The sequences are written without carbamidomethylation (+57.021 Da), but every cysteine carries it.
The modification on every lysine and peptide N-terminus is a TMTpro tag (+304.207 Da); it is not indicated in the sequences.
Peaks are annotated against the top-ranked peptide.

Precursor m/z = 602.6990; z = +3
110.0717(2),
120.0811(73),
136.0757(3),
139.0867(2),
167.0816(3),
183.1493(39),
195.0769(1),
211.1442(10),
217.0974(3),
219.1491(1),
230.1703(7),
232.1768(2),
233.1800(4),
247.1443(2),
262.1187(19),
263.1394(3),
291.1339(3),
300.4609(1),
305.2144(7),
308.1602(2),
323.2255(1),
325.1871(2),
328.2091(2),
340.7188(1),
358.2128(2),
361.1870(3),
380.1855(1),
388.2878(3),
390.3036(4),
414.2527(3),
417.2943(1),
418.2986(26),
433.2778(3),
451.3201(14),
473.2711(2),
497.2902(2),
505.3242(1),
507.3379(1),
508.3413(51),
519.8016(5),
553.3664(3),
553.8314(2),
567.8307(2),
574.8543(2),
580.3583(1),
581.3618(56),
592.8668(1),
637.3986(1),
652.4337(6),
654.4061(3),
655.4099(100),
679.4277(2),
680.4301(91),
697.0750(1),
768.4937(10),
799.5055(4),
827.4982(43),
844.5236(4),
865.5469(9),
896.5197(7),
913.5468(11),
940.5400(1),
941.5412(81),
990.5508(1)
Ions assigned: y1 = 451.3201; y2 = 508.3413; y3 = 655.4099; y3(2+) = 328.2091; y4 = 768.4937; y5 = 865.5469; y5(2+) = 433.2778; b1 = 418.2986; b2 = 581.3618; b3 = 680.4301; b4 = 827.4982; b5 = 941.5412; y3-18 = 637.3986; a1 = 390.3036; a2 = 553.3664; a3 = 652.4337; a4 = 799.5055; a5 = 913.5468; PI-28 internal = 183.1493; PI internal = 211.1442; VF-28 internal = 219.1491; VF internal = 247.1443; FN internal = 262.1187; YV internal = 263.1394; NPI internal = 325.1871; PIF internal = 358.2128; VFN internal = 361.1870; imm. F = 120.0811; imm. Y = 136.0757; tag ion = 305.2144
Sequence: LYVFNPIFGK (99%)
Calculated mass: 1805.0737 Da; Precursor error: +0.8 ppm; Matched intensity: 89%; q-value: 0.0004; Protein: ER membrane protein complex subunit 1 (EMC1, A0A9F2R5J4); Location: 556-565; Species: Python bivittatus

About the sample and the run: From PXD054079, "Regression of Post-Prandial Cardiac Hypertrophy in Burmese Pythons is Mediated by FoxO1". organism=Python bivittatus. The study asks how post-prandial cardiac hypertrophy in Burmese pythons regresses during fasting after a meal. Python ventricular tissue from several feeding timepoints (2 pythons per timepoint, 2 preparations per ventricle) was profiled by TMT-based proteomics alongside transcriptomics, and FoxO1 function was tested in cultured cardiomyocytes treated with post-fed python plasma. Experimental condition: material: heart ventricle tissue; mixed: pooled feeding timepoints (TMT multiplex). Enzymatic digestion was performed using trypsin. Instrument used: Q Exactive HF-X. The peak lists were processed by MaxQuant, which moves fragments of known charge to their 1+ m/z.